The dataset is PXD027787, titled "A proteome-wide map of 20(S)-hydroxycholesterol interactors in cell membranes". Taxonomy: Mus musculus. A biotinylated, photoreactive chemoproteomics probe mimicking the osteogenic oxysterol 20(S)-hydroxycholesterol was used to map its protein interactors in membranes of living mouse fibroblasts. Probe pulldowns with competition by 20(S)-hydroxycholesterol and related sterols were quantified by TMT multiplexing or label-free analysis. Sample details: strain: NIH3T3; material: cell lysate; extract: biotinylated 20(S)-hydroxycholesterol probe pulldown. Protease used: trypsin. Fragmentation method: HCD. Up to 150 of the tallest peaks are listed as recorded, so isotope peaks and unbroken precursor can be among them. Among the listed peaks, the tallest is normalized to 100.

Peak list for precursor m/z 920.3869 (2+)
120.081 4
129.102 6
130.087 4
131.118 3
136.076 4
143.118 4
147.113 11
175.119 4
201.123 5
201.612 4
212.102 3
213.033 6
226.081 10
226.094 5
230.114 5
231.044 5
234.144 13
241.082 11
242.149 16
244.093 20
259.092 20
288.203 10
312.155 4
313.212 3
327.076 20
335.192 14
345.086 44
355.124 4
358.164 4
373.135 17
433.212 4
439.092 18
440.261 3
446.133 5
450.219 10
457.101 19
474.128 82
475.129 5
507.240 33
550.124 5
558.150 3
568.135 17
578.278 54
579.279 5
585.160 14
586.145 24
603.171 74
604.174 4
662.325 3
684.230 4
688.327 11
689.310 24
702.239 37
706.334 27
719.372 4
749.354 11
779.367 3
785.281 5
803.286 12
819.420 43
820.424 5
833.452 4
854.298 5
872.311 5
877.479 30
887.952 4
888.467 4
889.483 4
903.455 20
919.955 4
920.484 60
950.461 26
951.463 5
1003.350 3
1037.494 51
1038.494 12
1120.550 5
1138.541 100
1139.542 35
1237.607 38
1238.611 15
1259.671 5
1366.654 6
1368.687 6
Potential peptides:
  C[Pyro-carbamidomethyl]SNEEVTSMIQAGDTSK | favoured, 75%
Annotated peaks: 147.113 (y1) | 234.144 (y2) | 335.192 (y3) | 450.219 (y4) | 507.240 (y5) | 578.278 (y6) | 706.334 (y7) | 819.420 (y8) | 950.461 (y9) | 1037.494 (y10) | 1138.541 (y11) | 1237.607 (y12) | 1366.654 (y13) | 231.044 (b2) | 345.086 (b3) | 474.128 (b4) | 603.171 (b5) | 702.239 (b6) | 803.286 (b7) | 129.102 (y1-H2O) | 130.087 (y1-NH3) | 688.327 (y7-H2O) | 689.310 (y7-NH3) | 213.033 (b2-H2O) | 327.076 (b3-H2O) | 457.101 (b4-NH3) | 585.160 (b5-H2O) | 586.145 (b5-NH3) | 684.230 (b6-H2O) | 785.281 (b7-H2O) | 872.311 (b8-H2O) | 1003.350 (b9-H2O) | 446.133 (a4) | 201.123 (int. VT) | 226.081 (int. NE-H2O) | 241.082 (int. EE-H2O) | 242.149 (int. IQ) | 244.093 (int. NE) | 259.092 (int. EE) | 355.124 (int. NEE-H2O) | 373.135 (int. NEE) | 433.212 (int. TSMI) | 475.129 (b4 isotope) | 579.279 (y6 isotope) | 604.174 (b5 isotope) | 820.424 (y8 isotope) | 951.463 (y9 isotope) | 1038.494 (y10 isotope) | 1139.542 (y11 isotope) | 1238.611 (y12 isotope)